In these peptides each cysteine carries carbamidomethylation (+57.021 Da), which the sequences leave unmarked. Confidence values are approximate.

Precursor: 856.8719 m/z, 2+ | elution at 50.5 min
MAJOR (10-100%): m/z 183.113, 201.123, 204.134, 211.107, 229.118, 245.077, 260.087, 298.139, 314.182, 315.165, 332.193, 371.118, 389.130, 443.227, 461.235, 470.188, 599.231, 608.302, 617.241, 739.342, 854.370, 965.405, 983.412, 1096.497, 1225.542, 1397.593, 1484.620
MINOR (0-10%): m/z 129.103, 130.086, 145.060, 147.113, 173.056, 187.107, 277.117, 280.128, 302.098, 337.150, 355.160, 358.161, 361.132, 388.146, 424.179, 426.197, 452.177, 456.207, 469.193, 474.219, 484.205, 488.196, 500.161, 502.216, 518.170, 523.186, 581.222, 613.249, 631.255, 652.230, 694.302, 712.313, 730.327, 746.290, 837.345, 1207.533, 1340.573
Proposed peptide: EVSGDQ[+0.9840]IEDMFEQGK - 0.99
Modifications: deamidation on Q6
Intensity explained: 87%
Backbone bonds with an ion: 13 of 14
Protein: Syntaxin-11 (STX11, O75558)
Location: 171-185
Observed mass: 1711.729 Da
Fragment ions:
147.113	y1 +K
204.134	y2 +G
332.193	y3 +Q
461.235	y4 +E
608.302	y5 +F
739.342	y6 +M
854.370	y7 +D
983.412	y8 +E
1096.497	y9 +I
1225.542	y10 +Q[+0.9840]
1340.573	y11 +D
1397.593	y12 +G
1484.620	y13 +S
229.118	b2 +EV
488.196	b5 +SGD
617.241	b6 +Q[+0.9840]
730.327	b7 +I
129.103	y1-H2O
130.086	y1-NH3
187.107	y2-NH3
314.182	y3-H2O
315.165	y3-NH3
443.227	y4-H2O
837.345	y7-NH3
965.405	y8-H2O
1207.533	y10-H2O
211.107	b2-H2O
298.139	b3-H2O
355.160	b4-H2O
470.188	b5-H2O
599.231	b6-H2O
712.313	b7-H2O
201.123	a2
145.060	internal-SG
173.056	internal-GD
245.077	internal-DQ[+0.9840]
260.087	internal-SGD
277.117	internal-FE
302.098	internal-GDQ[+0.9840]
358.161	internal-DQ[+0.9840]I
389.130	internal-SGDQ[+0.9840]
523.186	internal-EDMF

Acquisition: The sample material stems from Homo sapiens. Proteins were subjected to digestion with trypsin. Dissociation method: HCD.